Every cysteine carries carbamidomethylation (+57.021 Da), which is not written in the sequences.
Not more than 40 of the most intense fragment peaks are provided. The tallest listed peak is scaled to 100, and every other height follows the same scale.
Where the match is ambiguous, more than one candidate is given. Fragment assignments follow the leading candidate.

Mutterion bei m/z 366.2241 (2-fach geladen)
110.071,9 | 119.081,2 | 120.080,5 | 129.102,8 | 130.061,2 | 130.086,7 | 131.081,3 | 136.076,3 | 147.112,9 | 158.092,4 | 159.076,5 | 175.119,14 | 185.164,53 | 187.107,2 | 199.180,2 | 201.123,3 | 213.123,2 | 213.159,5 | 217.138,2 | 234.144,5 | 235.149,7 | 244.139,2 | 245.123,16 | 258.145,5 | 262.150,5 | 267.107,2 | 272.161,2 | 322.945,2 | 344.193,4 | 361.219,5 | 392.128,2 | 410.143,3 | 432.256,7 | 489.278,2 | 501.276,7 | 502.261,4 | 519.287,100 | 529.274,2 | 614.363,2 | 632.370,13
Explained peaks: 519.287: y5, 185.164: a2, 245.123: y2-NH3, 175.119: y1, 632.370: y6, 501.276: y5-H2O, 432.256: y4, 262.150: y2, 213.159: b2, 258.145: int(SAV), 159.076: int(SA), 361.219: y3, 158.092: y1-NH3, 344.193: y3-NH3, 502.261: y5-NH3, 131.081: int(SA-CO), 201.123: int(IS), 244.139: y2-H2O, 614.363: y6-H2O, 272.161: int(ISA), 187.107: int(VS)
Putative IDs:
#1 VISAVSR (99%)
Modifications: none | Calculated mass: 730.4337 Da | Precursor error: -0.1 ppm | Share of listed intensity explained: 78% | Bonds covered: 6 of 6 | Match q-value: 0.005

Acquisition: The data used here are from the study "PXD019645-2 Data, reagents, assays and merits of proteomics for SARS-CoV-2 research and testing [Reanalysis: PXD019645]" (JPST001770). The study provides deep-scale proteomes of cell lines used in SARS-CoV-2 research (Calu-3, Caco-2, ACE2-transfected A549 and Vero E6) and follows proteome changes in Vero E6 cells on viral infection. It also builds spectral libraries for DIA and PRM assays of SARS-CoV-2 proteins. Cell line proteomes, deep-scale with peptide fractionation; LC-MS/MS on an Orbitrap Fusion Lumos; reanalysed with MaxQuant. Digestion enzyme: trypsin. Acquired on Orbitrap Fusion Lumos.